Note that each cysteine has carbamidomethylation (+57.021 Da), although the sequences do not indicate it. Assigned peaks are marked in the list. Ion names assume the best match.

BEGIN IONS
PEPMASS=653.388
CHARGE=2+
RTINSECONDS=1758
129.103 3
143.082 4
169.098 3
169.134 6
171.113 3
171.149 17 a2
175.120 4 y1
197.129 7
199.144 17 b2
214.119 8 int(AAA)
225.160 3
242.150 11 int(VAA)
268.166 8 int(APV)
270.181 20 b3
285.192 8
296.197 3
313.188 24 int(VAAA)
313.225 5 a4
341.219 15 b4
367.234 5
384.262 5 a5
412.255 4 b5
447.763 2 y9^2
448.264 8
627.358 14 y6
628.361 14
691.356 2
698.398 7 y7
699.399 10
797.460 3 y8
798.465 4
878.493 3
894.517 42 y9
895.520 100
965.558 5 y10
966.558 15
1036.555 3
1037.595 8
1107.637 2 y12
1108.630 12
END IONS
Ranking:
#1 VVAAAPVAPAGVQR - 99%
Molecular formula: C58H100N18O16; Share of listed intensity explained: 49%; Bond coverage: 8 of 13; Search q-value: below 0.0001; Measured neutral mass: 1304.761 Da

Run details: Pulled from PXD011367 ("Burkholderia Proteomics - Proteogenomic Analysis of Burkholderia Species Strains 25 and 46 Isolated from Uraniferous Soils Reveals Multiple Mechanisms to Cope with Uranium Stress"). The material is from Burkholderia sp. H5.7(2011). Sample conditions: strain: SRS-46; genome: SAMN08567954; material: cells; treatment: uranyl nitrate; dose: 1000 µM uranium; time: 1 day; medium: 4 M medium with 0.04% yeast extract. Protease used: trypsin. Spectra were acquired on Q Exactive.